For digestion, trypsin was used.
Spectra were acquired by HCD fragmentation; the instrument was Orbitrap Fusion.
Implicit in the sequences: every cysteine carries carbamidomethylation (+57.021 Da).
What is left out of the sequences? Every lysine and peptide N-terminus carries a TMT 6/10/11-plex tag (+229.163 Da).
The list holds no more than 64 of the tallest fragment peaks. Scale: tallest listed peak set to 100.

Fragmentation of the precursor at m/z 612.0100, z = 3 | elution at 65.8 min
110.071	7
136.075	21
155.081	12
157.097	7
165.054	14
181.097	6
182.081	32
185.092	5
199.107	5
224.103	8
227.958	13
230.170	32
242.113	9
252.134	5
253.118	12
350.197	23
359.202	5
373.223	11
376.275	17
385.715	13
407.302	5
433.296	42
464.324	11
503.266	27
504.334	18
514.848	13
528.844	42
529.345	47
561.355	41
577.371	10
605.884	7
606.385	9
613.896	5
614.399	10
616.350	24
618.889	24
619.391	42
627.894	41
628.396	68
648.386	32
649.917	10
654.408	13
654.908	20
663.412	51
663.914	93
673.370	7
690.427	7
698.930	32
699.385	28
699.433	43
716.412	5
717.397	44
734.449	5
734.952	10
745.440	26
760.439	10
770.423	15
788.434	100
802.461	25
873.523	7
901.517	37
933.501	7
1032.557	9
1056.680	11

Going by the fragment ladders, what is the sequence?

Precursor m/z 612.0100 at 3+ works out to 1833.008 Da neutral mass.

y ladder from the C-terminus, baseline water + proton = 19.018:
y1 376.275: +357.257 = K(+229.16)
y2 433.296: +57.021 = G
y3 504.334: +71.038 = A
y4 561.355: +57.021 = G
y5 648.386: +87.031 = S
y6 745.440: +97.054 = P
y7 802.461: +57.021 = G
y8 933.501: +131.040 = M
MH+ exceeds the last y ion by 900.51, corresponding to a gap, left open

Reading from the N-terminal end, the b series starts at a proton (1.007):
b 503.266: +502.259 = perhaps C(+57.02) + L/I, or S + W, after taking off the terminal +229.16 (order unknown)
b 616.350: +113.084 = L/I
b 717.397: +101.047 = T
b 788.434: +71.037 = A
b 901.517: +113.083 = L/I
b 1032.557: +131.040 = M

That gives <gap 502.259>LTALMGPSGAGK; these steps do not settle the rest. Each L may be isoleucine.

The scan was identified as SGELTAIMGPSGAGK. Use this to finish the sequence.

The gap of 502.259 is (+229.16)-SGE, calculated 502.259.
The peptide's calculated mass is 1833.007 Da.

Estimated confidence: 0.99
Assigned peaks: y1 376.275; y2 433.296; y3 504.334; y4 561.355; y5 648.386; y6 745.440; y6 2+ 373.223; y7 802.461; y8 933.501; b3 503.266; b4 616.350; b5 717.397; b6 788.434; b7 901.517; b8 1032.557; b5-H2O 699.385; b6-H2O 770.423; a6 760.439; a7 873.523; internal-GPS-H2O 224.103; internal-GPS 242.113; whole tag 230.170